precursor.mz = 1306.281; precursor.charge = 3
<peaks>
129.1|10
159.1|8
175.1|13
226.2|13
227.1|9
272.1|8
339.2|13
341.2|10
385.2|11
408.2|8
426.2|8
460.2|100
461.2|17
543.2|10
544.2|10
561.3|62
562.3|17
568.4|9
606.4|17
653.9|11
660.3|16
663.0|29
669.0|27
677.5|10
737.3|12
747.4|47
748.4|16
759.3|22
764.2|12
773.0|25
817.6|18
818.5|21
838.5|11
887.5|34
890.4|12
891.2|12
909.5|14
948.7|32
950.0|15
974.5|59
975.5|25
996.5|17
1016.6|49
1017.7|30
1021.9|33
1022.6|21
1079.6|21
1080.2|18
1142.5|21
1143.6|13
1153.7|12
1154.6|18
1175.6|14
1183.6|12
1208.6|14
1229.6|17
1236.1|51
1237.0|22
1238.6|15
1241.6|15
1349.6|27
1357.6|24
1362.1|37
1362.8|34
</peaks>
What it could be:
1) RDISASEGASPASLMAMGTTSPQLSLSSS(+79.97)PTASVTPSTR - 0.90
Modifications: phosphorylation on S29 | Calculated mass: 3915.8231 Da | Intensity explained: 54% | Backbone bonds with an ion: 20 of 38 | Source protein: Cytospin-A (Specc1l, Q2KN98) | Protein positions: 954-992 | Organism: Mus musculus
Interpreted peaks: 460.2 = y4, 561.3 = y5, 974.5 = b10, 1016.6 = y10, 747.4 = y7, 887.5 = b9, 948.7 = y18²⁺, 1017.7 = y10 isotope, 975.5 = b10 isotope, 773.0 = b16²⁺, 1357.6 = y13, 759.3 = b7, 1142.5 = b12, 818.5 = y8, 461.2 = y4 isotope, 562.3 = y5 isotope, 1229.6 = b13, 748.4 = y7 isotope, 660.3 = y6, 175.1 = y1, 1143.6 = b12 isotope, 1183.6 = y11, 737.3 = b15²⁺, 385.2 = b3, 838.5 = b17²⁺, 129.1 = a1, 543.2 = b5 or y5-H2O, 272.1 = b2

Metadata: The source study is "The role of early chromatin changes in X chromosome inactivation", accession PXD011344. The sample derives from Mus musculus. The sample: strain: TX1072 female embryonic stem cell line or derived clone; material: embryonic stem cell nuclear extract; extract: anti-FLAG immunoprecipitation, on-bead digest. Digestion was done with trypsin. The fragmentation method was HCD, and the measurements were made on Orbitrap Fusion. Fragment tolerance: 0.5 m/z.